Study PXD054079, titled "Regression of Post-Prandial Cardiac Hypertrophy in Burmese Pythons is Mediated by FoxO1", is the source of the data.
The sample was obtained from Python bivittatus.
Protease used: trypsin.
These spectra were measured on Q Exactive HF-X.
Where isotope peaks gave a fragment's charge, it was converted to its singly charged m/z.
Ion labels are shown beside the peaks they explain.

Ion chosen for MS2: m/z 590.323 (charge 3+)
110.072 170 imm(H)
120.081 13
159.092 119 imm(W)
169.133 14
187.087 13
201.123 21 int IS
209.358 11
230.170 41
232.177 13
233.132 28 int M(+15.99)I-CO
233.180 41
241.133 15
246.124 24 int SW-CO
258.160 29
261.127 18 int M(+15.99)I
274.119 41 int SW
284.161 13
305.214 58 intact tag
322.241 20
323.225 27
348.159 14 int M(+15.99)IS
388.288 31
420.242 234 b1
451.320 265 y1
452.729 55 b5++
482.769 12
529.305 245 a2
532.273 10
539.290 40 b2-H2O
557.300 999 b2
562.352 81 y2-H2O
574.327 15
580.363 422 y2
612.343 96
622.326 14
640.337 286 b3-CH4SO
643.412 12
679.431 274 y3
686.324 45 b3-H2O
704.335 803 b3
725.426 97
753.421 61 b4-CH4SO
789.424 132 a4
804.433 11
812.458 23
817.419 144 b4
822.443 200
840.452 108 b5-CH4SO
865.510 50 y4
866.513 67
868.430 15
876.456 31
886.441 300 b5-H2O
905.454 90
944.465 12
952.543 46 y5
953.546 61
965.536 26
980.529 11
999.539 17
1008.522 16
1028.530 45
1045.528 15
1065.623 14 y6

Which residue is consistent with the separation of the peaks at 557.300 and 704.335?
The peaks are 147.035 apart, matching methionine (M) with oxidation with residue mass 147.035.

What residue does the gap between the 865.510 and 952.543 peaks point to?
The gap is 87.033, which matches serine (S), residue mass 87.032.

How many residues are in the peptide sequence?
Length: 9 residues.

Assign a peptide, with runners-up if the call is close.
(+304.21)-DHM(+15.99)ISWVEK(+304.21)
Chance of being right: 99%

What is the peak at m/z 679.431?
m/z 679.431 is identified as y3, representing the last 3 residues (VEK), charge 1+.

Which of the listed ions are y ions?
y1, y2, y3, y4, y5 and y6.

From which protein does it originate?
ATP synthase subunit b (ATP5PB, A0A9F2KV11), residues 215 to 223.